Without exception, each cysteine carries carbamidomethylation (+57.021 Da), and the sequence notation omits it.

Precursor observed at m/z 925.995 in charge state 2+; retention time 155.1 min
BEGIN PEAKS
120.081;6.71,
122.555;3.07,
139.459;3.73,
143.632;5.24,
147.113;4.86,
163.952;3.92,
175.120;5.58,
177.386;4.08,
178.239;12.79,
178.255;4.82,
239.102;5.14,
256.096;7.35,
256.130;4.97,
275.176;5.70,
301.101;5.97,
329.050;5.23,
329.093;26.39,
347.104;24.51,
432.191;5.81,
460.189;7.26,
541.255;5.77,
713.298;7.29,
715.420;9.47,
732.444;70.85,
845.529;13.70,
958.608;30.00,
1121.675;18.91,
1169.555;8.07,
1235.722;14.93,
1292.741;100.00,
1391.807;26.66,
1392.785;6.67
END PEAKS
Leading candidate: EGCLVGNYLIPLYAIR (0.99)
Chemical formula: C85H135N21O23S
Monoisotopic mass: 1849.9760 Da
Matched intensity: 78%
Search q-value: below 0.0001
Protein: Abnormal cell migration protein 18-like fibronectin type I domain-containing protein (CELE_F25E2.2, G4SF79)
Species: Caenorhabditis elegans
Neutral mass: 1849.975 Da
Fragment assignments:
175.12 → y1
329.09 → b3-18
347.10 → b3
432.19 → a4
460.19 → b4
713.30 → b7-17
715.42 → y6-17
732.44 → y6
845.53 → y7
958.61 → y8
1121.68 → y9
1235.72 → y10
1292.74 → y11
1391.81 → y12

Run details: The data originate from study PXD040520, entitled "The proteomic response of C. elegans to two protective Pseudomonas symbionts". This sample is of Caenorhabditis elegans origin. Conditions of this sample: material: whole body; genotype: wild type; treatment: Pseudomonas lurida MYb11; time: 12 h post L4 (young adult); medium: peptone-free medium plates. Digestion of the proteins employed trypsin. MS instrument: Orbitrap Fusion Lumos | fragmentation: HCD.